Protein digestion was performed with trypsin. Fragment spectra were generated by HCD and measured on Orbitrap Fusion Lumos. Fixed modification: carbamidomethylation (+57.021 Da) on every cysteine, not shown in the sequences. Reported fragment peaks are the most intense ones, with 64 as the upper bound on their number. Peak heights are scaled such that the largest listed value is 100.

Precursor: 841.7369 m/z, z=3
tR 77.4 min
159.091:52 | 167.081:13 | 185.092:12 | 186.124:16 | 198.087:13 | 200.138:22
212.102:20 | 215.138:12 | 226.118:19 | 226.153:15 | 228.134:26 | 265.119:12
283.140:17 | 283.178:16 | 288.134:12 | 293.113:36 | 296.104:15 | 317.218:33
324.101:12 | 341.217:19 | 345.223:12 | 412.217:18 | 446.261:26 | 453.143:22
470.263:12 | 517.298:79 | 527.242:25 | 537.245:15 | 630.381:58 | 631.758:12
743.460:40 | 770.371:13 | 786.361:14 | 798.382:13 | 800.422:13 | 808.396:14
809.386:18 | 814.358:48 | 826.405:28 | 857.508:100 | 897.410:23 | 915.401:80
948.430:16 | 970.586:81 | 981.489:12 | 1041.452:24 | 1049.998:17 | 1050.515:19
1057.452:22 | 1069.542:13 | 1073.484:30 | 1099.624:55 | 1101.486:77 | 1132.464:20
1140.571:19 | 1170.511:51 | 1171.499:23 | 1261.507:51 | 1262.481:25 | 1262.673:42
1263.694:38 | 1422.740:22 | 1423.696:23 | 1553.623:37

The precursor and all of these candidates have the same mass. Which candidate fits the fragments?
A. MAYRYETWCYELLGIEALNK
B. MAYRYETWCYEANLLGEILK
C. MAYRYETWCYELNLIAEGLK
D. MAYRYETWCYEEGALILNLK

C

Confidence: 99%
Fragment annotation:
| m/z | ion |
|---|---|
| 159.09 | imm W |
| 200.14 | LN-CO internal |
| 228.13 | LN internal |
| 265.12 | YE-CO internal |
| 288.13 | TW internal |
| 293.11 | YE internal |
| 296.10 | CY-CO internal |
| 317.22 | y(3) |
| 324.10 | CY internal |
| 341.22 | LNL internal |
| 446.26 | y(4) |
| 453.14 | CYE internal |
| 470.26 | ELNL internal |
| 517.30 | y(5) |
| 630.38 | y(6) |
| 743.46 | y(7) |
| 786.36 | a(6) |
| 814.36 | b(6) |
| 857.51 | y(8) |
| 897.41 | b(7)-H2O |
| 915.40 | b(7) |
| 970.59 | y(9) |
| 1073.48 | a(8) |
| 1099.62 | y(10) |
| 1101.49 | b(8) |
| 1261.51 | b(9) |
| 1422.74 | y(12) |
| 1553.62 | b(11) |